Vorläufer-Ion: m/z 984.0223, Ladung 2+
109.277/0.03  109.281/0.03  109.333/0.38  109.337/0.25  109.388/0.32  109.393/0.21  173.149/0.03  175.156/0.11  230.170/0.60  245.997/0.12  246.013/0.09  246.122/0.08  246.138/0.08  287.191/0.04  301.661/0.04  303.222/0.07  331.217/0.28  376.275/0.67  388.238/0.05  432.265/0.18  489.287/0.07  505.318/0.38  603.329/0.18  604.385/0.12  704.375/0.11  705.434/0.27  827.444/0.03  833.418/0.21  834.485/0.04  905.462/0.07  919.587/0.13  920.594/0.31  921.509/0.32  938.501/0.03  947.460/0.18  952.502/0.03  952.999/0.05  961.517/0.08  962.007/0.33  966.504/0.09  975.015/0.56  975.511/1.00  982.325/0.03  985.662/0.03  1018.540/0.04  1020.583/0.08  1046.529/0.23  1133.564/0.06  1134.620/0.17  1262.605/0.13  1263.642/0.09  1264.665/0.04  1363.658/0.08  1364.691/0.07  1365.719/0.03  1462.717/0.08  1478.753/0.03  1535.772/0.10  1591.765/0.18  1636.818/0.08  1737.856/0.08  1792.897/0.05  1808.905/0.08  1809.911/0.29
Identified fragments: 376.28: y_1 +K(tmt); 505.32: y_2 +E; 604.39: y_3 +V; 705.43: y_4 +T; 921.51: y_6 +SE; 1020.58: y_7 +V; 1134.62: y_8 +N; 1478.75: y_11 +NTE; 1535.77: y_12 +G; 1636.82: y_13 +T; 331.22: b_1 +(tmt)-T; 432.27: b_2 +T; 489.29: b_3 +G; 603.33: b_4 +N; 704.38: b_5 +T; 833.42: b_6 +E; 947.46: b_7 +N; 1046.53: b_8 +V; 1133.56: b_9 +S; 1262.61: b_10 +E; 1363.66: b_11 +T; 1462.72: b_12 +V; 1591.77: b_13 +E; 303.22: a_1; 1018.54: a_8; 975.02: parent-H2O++; 975.51: parent-NH3++; 230.17: cleaved tag
Potential peptides:
#1 (tmt)-TTGNTENVSETVEK(tmt) [99%]
Modified residues: a TMT 6/10/11-plex tag on the N-terminus and a TMT 6/10/11-plex tag on K14
Calculated monoisotopic mass: 1966.0261 Da
Error: +2.0 ppm
Share of listed intensity explained: 63%
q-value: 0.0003
Source protein: Flavodoxin (DQK91_10335, A0A6P1ZH82)
Protein's organism: Oceanidesulfovibrio marinus
Peptide ends: one end was not made by the enzyme

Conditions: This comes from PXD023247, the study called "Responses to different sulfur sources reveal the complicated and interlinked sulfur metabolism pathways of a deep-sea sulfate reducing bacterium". Origin (species): Oceanidesulfovibrio marinus. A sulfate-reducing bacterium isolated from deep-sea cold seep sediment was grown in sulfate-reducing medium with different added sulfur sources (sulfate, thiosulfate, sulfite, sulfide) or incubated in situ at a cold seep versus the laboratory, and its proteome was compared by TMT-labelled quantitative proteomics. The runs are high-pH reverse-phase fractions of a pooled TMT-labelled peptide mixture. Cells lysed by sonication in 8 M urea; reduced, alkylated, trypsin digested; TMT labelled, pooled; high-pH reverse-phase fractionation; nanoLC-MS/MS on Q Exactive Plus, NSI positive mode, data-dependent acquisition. Sample details: run type: fraction series; strain: CS1; material: cells. The proteins were cleaved with trypsin. MS2 spectra: HCD, acquired on Q Exactive Plus.